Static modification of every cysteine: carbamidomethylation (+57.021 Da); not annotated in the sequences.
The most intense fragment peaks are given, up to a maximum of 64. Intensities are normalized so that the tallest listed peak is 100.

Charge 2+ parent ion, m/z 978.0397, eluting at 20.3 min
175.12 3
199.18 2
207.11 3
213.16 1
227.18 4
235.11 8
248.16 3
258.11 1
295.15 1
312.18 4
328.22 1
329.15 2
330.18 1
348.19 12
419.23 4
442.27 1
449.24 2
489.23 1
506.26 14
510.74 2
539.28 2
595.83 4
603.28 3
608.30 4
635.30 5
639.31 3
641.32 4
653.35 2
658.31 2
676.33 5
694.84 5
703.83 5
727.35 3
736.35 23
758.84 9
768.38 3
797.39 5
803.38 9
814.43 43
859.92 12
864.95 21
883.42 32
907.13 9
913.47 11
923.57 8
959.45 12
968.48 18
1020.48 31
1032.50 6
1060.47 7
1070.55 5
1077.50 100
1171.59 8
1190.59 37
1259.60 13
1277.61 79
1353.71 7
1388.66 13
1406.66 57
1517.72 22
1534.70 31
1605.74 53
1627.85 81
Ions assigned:
248.16: y2
608.30: y5
1032.50: y10
1627.85: y16
814.43: y16^2
864.95: y17^2
227.18: b2
328.22: b3
923.57: b9
1171.59: y11-17
199.18: a2
Putative IDs:
- LLTPAASLRPGAAQTCVTK 0.90
Modifications: only the fixed ones | Chemical formula: C84H147N25O26S | Precursor mass error: -1.1 ppm | Cleavages seen: 5 of 18 | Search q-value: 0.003

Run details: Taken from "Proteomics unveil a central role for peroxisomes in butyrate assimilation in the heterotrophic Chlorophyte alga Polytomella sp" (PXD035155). The sample is from Polytomella sp. SAG 198.80. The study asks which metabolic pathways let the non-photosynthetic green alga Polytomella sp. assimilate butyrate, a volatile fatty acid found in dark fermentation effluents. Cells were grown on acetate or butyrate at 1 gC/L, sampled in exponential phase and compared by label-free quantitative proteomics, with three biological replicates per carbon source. Recorded for this sample: strain: SAG 198.80; material: cells; medium: HAP medium with acetate (1 gC/L); time: exponential growth phase. The proteins underwent trypsin digestion. Mass spectrometer used: Q Exactive HF.